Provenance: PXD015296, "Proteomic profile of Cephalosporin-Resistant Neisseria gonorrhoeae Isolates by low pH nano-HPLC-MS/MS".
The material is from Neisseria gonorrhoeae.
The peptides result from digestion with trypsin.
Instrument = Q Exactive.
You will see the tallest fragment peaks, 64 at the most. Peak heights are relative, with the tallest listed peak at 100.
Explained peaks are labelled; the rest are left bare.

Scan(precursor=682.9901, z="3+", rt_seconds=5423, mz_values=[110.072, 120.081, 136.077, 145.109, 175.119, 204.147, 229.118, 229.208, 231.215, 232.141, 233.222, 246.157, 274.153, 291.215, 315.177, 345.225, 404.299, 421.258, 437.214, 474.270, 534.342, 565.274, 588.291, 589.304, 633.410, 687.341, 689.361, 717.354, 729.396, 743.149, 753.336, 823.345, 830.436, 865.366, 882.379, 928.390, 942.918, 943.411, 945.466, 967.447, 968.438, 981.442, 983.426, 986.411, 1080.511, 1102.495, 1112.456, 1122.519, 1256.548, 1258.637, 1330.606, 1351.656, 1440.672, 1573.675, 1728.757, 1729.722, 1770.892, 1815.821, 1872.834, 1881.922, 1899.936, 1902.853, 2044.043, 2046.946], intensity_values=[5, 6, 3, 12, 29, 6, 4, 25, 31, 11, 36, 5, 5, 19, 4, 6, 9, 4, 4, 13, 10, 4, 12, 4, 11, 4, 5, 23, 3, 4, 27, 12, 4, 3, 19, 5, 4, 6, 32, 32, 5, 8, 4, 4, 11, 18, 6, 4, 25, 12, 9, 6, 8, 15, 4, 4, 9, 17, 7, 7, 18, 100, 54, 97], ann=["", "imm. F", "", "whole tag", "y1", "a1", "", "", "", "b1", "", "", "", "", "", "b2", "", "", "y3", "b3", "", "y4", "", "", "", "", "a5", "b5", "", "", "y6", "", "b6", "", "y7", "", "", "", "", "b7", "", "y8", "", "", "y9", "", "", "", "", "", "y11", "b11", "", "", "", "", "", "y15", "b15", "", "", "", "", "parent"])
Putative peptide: (itraq4)-SLENELDVVEGMQFDR and a sodium ion in place of a proton (+21.982 Da), position not fixed by the fragments
Assignment confidence: high, 90%
Competing matches: none in contention
Measured neutral mass: 2045.948 Da